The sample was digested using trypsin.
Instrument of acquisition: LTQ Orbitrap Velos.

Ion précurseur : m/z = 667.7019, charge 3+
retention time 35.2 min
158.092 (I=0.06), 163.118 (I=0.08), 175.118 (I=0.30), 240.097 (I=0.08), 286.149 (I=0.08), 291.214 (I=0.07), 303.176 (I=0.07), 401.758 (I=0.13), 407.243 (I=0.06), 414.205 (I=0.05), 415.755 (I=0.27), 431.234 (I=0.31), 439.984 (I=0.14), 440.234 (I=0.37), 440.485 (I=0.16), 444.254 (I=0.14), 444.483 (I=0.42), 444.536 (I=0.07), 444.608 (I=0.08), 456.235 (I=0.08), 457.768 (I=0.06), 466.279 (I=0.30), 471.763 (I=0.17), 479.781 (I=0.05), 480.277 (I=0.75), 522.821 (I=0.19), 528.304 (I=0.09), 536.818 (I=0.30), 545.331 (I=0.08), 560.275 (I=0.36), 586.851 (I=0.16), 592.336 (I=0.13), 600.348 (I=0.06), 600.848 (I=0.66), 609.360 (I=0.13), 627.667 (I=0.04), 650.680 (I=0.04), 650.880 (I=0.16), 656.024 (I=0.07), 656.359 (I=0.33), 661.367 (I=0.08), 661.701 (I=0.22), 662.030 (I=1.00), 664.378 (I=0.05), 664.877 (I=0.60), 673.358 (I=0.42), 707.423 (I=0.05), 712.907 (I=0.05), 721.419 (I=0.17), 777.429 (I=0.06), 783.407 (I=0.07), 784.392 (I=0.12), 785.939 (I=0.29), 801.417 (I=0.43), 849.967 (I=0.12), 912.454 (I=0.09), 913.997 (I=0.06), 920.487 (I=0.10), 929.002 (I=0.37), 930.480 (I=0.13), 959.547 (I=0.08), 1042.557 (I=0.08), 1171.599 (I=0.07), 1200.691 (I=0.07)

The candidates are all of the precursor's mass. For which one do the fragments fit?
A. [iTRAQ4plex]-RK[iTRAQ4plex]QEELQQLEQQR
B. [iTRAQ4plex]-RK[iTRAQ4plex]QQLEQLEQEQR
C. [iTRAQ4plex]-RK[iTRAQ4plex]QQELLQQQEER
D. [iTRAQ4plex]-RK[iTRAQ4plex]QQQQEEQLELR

Candidate A. The b and y ion matches total 19 for A, 8 for B, 4 for C and 2 for D.

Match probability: 0.99
Peak annotations: 158.092 = y1-NH3, 175.118 = y1, 286.149 = y2-NH3, 303.176 = y2, 407.243 = b4-NH3^2, 414.205 = y3-NH3, 415.755 = b4^2, 431.234 = y3, 456.235 = y7-H2O^2, 471.763 = b5-NH3^2, 480.277 = b5^2, 528.304 = b6-NH3^2, 536.818 = b6^2, 560.275 = y4, 592.336 = b7-NH3^2, 600.848 = b7^2, 661.701 = precursor-H2O^3, 662.030 = precursor-NH3^3, 664.877 = b8^2, 673.358 = y5, 712.907 = b9-NH3^2, 721.419 = b9^2, 777.429 = b10-NH3^2, 783.407 = y6-H2O, 784.392 = y6-NH3, 785.939 = b10^2, 801.417 = y6, 849.967 = b11^2, 912.454 = y7-NH3, 913.997 = b12^2, 959.547 = b5, 1042.557 = y8, 1171.599 = y9, 1200.691 = b7